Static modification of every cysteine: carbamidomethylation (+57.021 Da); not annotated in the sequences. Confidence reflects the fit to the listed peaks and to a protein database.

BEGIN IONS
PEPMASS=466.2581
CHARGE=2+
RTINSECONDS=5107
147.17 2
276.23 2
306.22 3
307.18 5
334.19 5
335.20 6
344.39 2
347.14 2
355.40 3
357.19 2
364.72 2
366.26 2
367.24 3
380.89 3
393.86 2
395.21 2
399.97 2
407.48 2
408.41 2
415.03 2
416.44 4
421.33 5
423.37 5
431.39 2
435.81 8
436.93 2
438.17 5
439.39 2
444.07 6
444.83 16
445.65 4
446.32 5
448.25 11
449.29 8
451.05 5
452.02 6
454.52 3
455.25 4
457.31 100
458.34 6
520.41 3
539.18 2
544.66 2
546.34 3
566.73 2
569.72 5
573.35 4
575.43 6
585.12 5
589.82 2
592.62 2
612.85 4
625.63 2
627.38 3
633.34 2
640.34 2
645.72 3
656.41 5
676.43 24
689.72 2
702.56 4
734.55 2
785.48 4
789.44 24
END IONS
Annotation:
y1 147.17
y2 276.23
y4 446.32
y5 575.43
y6 676.43
y7 789.44
b3 357.19
b6 656.41
b7 785.48
parent-H2O++ 457.31
Candidates:
1) [+43.0058]-VLTEVAEK: 90%
Calculated mass: 930.5022 Da | Error: -0.6 ppm | Bond coverage: 6 of 7 | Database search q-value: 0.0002 | Measured neutral mass: 930.502 Da | Order not fixed by the main ion series: V5-A6

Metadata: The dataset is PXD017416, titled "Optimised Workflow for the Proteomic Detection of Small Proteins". The sample originates from Bacillus subtilis subsp. subtilis str. 168. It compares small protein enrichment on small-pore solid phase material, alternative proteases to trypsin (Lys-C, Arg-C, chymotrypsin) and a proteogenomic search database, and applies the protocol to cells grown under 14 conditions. Experimental condition: strain: 168 trp+; material: cells; extract: Lys-C digest; method: LTQ Orbitrap Elite, CID. Proteolysis: trypsin. These are CID spectra. MS2 resolution: low (0.5 m/z tolerance).